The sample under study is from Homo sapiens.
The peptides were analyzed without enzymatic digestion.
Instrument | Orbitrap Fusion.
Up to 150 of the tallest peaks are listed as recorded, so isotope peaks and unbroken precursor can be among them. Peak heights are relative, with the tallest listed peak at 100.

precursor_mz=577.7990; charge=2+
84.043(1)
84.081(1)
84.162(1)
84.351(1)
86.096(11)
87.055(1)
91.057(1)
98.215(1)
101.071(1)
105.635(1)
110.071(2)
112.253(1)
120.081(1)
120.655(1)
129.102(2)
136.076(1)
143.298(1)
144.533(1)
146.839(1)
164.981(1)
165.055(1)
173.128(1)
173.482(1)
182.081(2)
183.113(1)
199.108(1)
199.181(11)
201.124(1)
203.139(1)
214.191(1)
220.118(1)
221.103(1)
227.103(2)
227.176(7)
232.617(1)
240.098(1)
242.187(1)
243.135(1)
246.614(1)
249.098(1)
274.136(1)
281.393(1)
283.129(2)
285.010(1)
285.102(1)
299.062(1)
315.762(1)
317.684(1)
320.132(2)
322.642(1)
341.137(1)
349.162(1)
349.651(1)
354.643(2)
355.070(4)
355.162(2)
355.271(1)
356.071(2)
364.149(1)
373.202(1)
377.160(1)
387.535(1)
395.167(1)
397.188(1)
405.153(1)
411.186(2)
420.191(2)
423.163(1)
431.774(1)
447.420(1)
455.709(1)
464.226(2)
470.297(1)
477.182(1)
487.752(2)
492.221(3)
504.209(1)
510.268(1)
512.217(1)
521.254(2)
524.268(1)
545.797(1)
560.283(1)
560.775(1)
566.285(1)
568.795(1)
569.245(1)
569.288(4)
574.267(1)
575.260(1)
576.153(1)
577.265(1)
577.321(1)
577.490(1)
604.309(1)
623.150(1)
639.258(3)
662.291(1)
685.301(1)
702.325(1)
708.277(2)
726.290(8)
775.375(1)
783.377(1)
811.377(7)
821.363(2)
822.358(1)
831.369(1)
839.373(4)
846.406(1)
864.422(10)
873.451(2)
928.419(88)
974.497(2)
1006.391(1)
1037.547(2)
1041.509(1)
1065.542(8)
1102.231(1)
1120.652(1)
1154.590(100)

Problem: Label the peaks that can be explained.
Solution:
  84.043 immonium E-18
  86.096 immonium L/I
  101.071 immonium Q
  110.071 immonium H
  173.128 internal-SL-28
  183.113 internal-SL-18
  199.108 internal-PE-28
  199.181 a2
  201.124 internal-SL
  203.139 y2
  227.103 internal-PE
  227.176 b2
  285.102 internal-HM[Oxidation]
  355.162 internal-PEQ
  377.160 internal-EQH-18
  395.167 internal-EQH
  455.709 y8-18^2
  492.221 internal-PEQH
  510.268 y5-64
  521.254 y9^2
  524.268 b9-18^2
  545.797 p-64^2
  568.795 p-18^2
  569.288 p-17^2
  574.267 y5
  639.258 internal-PEQHM[Oxidation]
  685.301 y6-17
  702.325 y6
  726.290 internal-PEQHM[Oxidation]S
  831.369 y7
  864.422 y8-64
  928.419 y8
  1037.547 a9
  1041.509 y9
  1065.542 b9
  1154.590 p

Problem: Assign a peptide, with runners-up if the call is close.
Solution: ILPEQHM[Oxidation]SLA
Assignment confidence: very high, 99%
Alternatives: n/a
Likely also present: KILDM[Oxidation]QQTY (2+), giving y1 182.081, b2 242.187, y2 283.129, b3 355.271, y3 411.186, b4 470.297, b7 873.451, b8 974.497